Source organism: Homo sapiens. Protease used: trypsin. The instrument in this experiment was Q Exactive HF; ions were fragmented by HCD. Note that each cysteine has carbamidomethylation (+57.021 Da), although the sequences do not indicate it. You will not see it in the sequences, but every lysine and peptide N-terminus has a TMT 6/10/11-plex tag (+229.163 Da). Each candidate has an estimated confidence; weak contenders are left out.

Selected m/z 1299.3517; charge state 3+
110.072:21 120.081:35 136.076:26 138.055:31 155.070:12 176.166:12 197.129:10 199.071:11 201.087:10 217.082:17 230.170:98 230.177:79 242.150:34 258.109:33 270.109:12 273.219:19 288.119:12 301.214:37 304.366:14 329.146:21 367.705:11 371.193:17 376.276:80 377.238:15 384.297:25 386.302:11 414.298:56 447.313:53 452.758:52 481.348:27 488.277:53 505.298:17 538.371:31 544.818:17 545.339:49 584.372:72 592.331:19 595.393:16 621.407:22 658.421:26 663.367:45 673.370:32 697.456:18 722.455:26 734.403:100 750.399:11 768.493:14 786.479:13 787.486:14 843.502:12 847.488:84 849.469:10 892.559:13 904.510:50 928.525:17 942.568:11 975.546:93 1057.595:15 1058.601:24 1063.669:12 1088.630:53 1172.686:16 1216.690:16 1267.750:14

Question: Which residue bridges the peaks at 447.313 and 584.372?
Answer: The residue mass of histidine (H) is 137.059, which matches the gap of 137.059.

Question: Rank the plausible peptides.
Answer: FQSAAIGALQEASEAYLVGLFEDTNLCAIHAK (0.99)

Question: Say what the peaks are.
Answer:
y1	376.276
y2	447.313
y3	584.372
y4	697.456
y5	768.493
y6	928.525
b1	377.238
b2	505.298
b3	592.331
b4	663.367
b5	734.403
b6	847.488
b7	904.510
b8	975.546
b9	1088.630
b10	1216.690
internal SE-H2O	199.071
internal EA	201.087
internal SE	217.082
internal LQ	242.150
internal QE	258.109
internal EAS-H2O	270.109
internal EAS	288.119
internal QEA	329.146
internal LQE	371.193
immonium H	110.072
immonium F	120.081
immonium Y	136.076
tag ion	230.170

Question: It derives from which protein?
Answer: Histone H3.3 (H3-3A, P84243), residues 85 to 116.

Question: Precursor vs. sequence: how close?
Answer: The theoretical m/z is 1299.3483, which gives an error of +2.6 ppm.

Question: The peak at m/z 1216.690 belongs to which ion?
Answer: The signal at m/z 1216.690 corresponds to b10, namely the first 10 residues (FQSAAIGALQ), charge 1+.